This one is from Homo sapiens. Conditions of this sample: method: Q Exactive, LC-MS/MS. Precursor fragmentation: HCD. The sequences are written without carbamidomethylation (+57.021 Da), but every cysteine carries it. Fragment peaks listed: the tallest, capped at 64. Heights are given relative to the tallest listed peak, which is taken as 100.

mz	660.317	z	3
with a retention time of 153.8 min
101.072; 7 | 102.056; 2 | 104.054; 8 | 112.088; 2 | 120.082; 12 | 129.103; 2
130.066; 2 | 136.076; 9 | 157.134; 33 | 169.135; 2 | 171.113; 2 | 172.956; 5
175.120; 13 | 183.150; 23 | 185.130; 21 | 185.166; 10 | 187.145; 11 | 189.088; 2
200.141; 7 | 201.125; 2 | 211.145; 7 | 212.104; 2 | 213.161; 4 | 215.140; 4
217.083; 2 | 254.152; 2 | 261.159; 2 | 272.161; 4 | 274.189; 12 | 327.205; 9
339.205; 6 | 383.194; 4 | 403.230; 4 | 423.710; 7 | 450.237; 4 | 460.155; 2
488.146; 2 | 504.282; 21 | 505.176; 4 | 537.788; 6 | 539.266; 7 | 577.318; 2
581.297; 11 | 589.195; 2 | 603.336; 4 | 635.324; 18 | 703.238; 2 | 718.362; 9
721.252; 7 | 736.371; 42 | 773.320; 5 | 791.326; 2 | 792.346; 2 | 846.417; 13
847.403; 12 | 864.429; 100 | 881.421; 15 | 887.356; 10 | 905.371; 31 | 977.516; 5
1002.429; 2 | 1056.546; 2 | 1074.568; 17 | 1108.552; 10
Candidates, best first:
- ALSEN(deam)SGMNPIQTMTEVR - 90%
- ALSENSGMN(deam)PIQTMTEVR - 5%
Modifications: deamidation on N5 | Explained intensity: 74% | Bonds covered: 12 of 17 | Source protein: T-complex protein 1 subunit epsilon (CCT5, P48643) | Residues: 461-478 | Neutral mass: 1977.929 Da | Order taken from the database: A1-L2, E4-M8
Peak identities, taking the likeliest candidate:
y1	175.120
y2	274.189
y3	403.230
y4	504.282
y5	635.324
y6	736.371
y7	864.429
y8	977.516
y9	1074.568
y9++	537.788
b2	185.130
b3	272.161
b8	791.326
b9	905.371
b10	1002.429
y6-H2O	718.362
y7-H2O	846.417
y7-NH3	847.403
y7-H2O++	423.710
b3-H2O	254.152
b4-H2O	383.194
b8-H2O	773.320
b9-H2O	887.356
a2	157.134
int PI-CO	183.150
int SE-CO	189.088
int LS	201.125
int PI	211.145
int NP	212.104
int SE	217.083
int PIQ	339.205
immonium Q	101.072
immonium E	102.056
immonium M	104.054
immonium R-NH3	112.088